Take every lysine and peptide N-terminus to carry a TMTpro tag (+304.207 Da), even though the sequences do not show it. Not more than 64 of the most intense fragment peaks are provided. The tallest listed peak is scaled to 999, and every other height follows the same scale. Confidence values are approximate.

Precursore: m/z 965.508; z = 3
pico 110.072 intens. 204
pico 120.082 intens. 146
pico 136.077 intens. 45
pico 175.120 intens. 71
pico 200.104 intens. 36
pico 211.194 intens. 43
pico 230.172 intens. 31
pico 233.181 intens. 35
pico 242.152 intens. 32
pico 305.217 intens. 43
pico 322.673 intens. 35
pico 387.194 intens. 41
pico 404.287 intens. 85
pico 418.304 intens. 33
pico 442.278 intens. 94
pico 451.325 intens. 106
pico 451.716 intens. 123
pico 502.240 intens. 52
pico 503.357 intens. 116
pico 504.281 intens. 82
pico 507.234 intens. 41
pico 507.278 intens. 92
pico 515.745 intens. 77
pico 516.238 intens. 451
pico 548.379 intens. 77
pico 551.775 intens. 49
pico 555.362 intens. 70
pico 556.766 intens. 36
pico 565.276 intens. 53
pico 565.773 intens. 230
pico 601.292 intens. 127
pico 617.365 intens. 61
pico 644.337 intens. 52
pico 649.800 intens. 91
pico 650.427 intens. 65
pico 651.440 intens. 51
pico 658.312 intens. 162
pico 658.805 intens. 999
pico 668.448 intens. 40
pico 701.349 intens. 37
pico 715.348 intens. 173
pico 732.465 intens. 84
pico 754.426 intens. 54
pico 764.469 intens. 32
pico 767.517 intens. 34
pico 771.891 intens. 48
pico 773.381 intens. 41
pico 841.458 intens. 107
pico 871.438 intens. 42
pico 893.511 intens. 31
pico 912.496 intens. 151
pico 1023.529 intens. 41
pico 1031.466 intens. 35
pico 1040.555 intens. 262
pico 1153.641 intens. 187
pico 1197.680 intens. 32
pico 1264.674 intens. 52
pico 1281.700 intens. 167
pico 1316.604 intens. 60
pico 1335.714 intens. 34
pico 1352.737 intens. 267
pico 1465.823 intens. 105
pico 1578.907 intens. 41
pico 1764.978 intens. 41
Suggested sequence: SN[+0.9840]HEEEVADLLAQIQASHITVER
Certainty: high
Next best: none in contention
Share of listed intensity explained: 74% | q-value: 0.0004 | Organism: Mus musculus | Residues the ladder does not order: S1-N2, T20-E22
Annotation: immonium H = 110.072; y1 = 175.120; int AQ = 200.104; int QI = 242.152; tag ion = 305.217; b3^2+ = 322.673; b4^2+ = 387.194; b5^2+ = 451.716; y4 = 504.281; b6-H2O^2+ = 507.234; b2 = 507.278; b6^2+ = 516.238; b7-H2O^2+ = 556.766; b7^2+ = 565.773; b8^2+ = 601.292; y5 = 617.365; b3 = 644.337; b9-H2O^2+ = 649.800; b9^2+ = 658.805; b10^2+ = 715.348; y6 = 754.426; b11^2+ = 771.891; b4 = 773.381; y7 = 841.458; b13^2+ = 871.438; y8 = 912.496; y9-NH3 = 1023.529; b6 = 1031.466; y9 = 1040.555; y10 = 1153.641; y11-NH3 = 1264.674; y11 = 1281.700; b9 = 1316.604; y12-NH3 = 1335.714; y12 = 1352.737; y13 = 1465.823; y14 = 1578.907; y16 = 1764.978

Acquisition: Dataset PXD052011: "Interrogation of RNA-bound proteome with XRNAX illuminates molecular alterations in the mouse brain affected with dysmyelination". Sample: Mus musculus. Sample conditions: material: whole brain. The proteins had been digested by trypsin. The measurements used Q Exactive HF-X as the mass spectrometer and HCD for fragmentation.